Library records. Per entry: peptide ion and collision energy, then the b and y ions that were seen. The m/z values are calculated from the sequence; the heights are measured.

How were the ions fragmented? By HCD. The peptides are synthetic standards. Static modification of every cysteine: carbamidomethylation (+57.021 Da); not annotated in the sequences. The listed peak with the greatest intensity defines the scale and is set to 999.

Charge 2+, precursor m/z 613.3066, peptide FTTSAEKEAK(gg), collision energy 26
249.123: 420 [b2], 261.156: 380 [y1], 332.193: 90 [y2], 461.235: 50 [y3], 489.249: 440 [y8^2]
508.240: 40 [b5], 539.772: 120 [y9^2], 589.330: 130 [y4], 718.373: 440 [y5], 789.410: 300 [y6]
876.442: 460 [y7], 894.420: 110 [b8], 965.457: 260 [b9], 977.490: 999 [y8], 1078.537: 110 [y9]

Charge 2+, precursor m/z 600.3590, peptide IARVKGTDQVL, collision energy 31
132.102: 170 [y1], 185.128: 150 [b2], 231.170: 300 [y2], 341.230: 270 [b3], 363.735: 80 [b7^2]
421.248: 539 [b8^2], 440.298: 180 [b4], 485.277: 829 [b9^2], 534.812: 999 [b10^2], 543.817: 230 [y10^2]
568.393: 470 [b5], 625.414: 80 [b6], 726.462: 260 [b7], 841.489: 779 [b8], 969.548: 619 [b9]

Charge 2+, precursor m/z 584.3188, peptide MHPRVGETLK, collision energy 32
147.113: 260 [y1], 260.197: 40 [y2], 269.107: 879 [b2], 361.245: 70 [y3], 450.269: 90 [y8^2]
454.724: 90 [b8^2], 511.266: 50 [b9^2], 518.799: 160 [y9^2], 807.393: 100 [b7], 899.531: 999 [y8]
908.441: 90 [b8], 1021.525: 110 [b9], 1036.590: 50 [y9]

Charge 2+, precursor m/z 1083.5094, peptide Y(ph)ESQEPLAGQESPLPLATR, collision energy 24
175.119: 80 [y1], 276.167: 110 [y2], 347.204: 210 [y3], 373.080: 130 [b2], 460.112: 30 [b3]
460.288: 10 [y4], 557.341: 779 [y5], 588.170: 130 [b4], 670.425: 30 [y6], 717.213: 749 [b5]
725.407: 609 [y14^2], 767.477: 400 [y7], 789.928: 150 [y15^2], 814.266: 10 [b6], 853.957: 100 [y16^2]
854.509: 350 [y8], 897.473: 300 [y17^2], 927.350: 190 [b7], 983.552: 240 [y9], 998.387: 460 [b8]
1055.408: 100 [b9], 1111.611: 120 [y10], 1168.632: 839 [y11], 1183.467: 120 [b10], 1239.669: 340 [y12]
1312.509: 160 [b11], 1352.753: 40 [y13], 1399.541: 110 [b12], 1449.806: 999 [y14], 1578.849: 130 [y15]
1609.678: 190 [b14], 1819.815: 50 [b16], 1890.852: 10 [b17]

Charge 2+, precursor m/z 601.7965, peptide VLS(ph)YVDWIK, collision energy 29
147.113: 330 [y1], 213.160: 599 [b2], 260.197: 130 [y2], 380.158: 180 [b3], 446.276: 310 [y3]
552.262: 120 [y8^2], 561.303: 420 [y4], 660.372: 490 [y5], 823.435: 430 [y6], 990.433: 999 [y7]

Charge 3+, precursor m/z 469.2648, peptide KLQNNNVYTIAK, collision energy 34
147.113: 280 [y1], 216.644: 10 [y4^2], 218.150: 699 [y2], 242.186: 130 [b2], 298.176: 20 [y5^2]
299.669: 30 [b5^2], 331.234: 310 [y3], 356.690: 90 [b6^2], 370.245: 250 [b3], 406.225: 20 [b7^2]
432.282: 589 [y4], 484.288: 100 [b4], 595.345: 999 [y5], 598.331: 190 [b5], 694.413: 130 [y6]
712.374: 410 [b6], 808.456: 20 [y7], 811.442: 40 [b7]